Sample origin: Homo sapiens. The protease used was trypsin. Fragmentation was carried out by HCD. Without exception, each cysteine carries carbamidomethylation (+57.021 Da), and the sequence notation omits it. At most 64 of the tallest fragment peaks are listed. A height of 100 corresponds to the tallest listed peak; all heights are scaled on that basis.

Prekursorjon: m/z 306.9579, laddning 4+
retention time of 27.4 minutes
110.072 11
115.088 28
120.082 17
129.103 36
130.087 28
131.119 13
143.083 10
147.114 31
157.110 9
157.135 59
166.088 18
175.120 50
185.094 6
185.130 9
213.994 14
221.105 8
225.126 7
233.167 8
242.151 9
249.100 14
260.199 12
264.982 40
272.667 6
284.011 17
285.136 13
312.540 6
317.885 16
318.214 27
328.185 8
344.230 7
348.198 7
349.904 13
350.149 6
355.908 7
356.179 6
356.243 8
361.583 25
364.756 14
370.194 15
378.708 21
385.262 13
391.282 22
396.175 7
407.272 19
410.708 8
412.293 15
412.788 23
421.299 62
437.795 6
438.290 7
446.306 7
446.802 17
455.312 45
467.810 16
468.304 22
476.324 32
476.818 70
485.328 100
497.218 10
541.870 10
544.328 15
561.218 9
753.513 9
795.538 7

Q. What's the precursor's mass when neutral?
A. 1223.802 Da, which is the difference m/z − 1.00728 multiplied by 4.

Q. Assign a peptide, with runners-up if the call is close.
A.
- AALQLKLRRR (confident)

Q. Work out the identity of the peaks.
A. 115.088: a2 | 143.083: b2 | 157.110: y1-H2O | 175.120: y1 | 356.243: y5-NH3++ | 361.583: y8+++ | 364.756: y5++ | 385.262: y9+++ | 412.788: y6-NH3++ | 421.299: y6++ | 476.818: y7-NH3++ | 485.328: y7++ | 541.870: y8++

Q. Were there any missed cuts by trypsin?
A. Cleavage did not occur after K6, R8 and R9; the total is 3.

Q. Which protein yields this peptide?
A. Tumor necrosis factor receptor superfamily member 6B (TNFRSF6B, O95407), residues 251 to 260.

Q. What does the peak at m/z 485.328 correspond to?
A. The signal at m/z 485.328 corresponds to y7++, namely the last 7 residues (QLKLRRR), charge 2+.